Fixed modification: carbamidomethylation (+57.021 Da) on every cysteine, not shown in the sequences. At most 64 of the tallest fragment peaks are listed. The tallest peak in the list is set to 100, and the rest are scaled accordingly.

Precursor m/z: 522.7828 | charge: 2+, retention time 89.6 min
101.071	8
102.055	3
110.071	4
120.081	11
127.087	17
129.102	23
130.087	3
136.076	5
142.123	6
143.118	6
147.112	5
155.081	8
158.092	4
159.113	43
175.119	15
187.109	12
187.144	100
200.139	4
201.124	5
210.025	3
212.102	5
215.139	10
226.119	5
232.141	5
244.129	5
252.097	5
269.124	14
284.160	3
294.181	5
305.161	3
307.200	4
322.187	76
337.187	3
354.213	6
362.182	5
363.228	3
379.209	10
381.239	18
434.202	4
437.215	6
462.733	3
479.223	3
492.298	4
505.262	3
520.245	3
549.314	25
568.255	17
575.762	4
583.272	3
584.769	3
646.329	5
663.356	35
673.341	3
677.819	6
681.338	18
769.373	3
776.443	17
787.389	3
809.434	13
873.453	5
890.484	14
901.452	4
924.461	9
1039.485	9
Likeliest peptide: GPNLNGIFGR
Assignment confidence: near certain
Chemical formula: C46H73N15O13 | Theoretical neutral mass: 1043.5512 Da | Precursor mass error: -0.2 ppm | Share of listed intensity explained: 29% | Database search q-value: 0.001 | Source protein: Cytochrome c domain-containing protein (DPMN_149556, A0A9D4FHL8) | Neutral mass: 1043.551 Da | Peptide ends: one end was not made by the enzyme
Ion assignments:
ion	m/z
y6+	663.356
y5+	549.314
a2+	127.087
y7+	776.443
y1+	175.119
y8+	890.484
b3+	269.124
immonium F	120.081
y3+	379.209
b2+	155.081
y8-NH3+	873.453
y2+	232.141
y6-NH3+	646.329
y3-NH3+	362.182
b3-NH3+	252.097
y4+	492.298
y1-NH3+	158.092
b5-NH3+	479.223

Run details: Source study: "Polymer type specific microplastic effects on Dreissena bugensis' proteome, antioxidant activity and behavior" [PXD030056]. The sample derives from Dreissena rostriformis bugensis. Sample conditions: material: digestive gland. Proteolysis was carried out with trypsin. For these measurements the instrument was Q Exactive HF-X.